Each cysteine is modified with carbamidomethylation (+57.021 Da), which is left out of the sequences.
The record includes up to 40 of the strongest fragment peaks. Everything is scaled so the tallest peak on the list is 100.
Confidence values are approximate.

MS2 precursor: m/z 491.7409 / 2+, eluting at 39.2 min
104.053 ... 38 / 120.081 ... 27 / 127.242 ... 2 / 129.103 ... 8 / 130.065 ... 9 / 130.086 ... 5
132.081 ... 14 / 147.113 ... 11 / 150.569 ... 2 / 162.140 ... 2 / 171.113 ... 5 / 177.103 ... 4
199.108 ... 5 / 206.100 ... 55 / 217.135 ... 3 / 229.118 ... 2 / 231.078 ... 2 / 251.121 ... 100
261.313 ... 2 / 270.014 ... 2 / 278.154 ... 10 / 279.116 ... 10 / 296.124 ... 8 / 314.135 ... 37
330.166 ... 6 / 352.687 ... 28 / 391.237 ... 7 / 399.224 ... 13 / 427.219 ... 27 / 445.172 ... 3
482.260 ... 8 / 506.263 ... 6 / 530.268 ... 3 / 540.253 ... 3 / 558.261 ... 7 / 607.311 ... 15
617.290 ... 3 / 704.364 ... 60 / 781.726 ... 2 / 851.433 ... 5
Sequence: MFPTDLMK, probability 99%
Modified residues: none | Molecular formula: C44H71N9O12S2 | Matched intensity: 77% | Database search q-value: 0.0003 | Stretches of unproven order: none
Assignments: 147.11 = y1 +K; 278.15 = y2 +M; 391.24 = y3 +L; 506.26 = y4 +D; 607.31 = y5 +T; 704.36 = y6 +P; 352.69 = y6^2; 851.43 = y7 +F; 279.12 = b2 +MF; 129.10 = y1-18; 130.09 = y1-17; 251.12 = a2; 171.11 = int PT-28; 199.11 = int PT; 229.12 = int DL; 296.12 = int PTD-18; 314.14 = int PTD; 330.17 = int TDL; 427.22 = int PTDL; 558.26 = int PTDLM; 104.05 = imm. M; 120.08 = imm. F

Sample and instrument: Organism(s): Salmo salar. The sample: material: blood serum. Digestion: trypsin. Instrument: Q Exactive; fragmentation: HCD.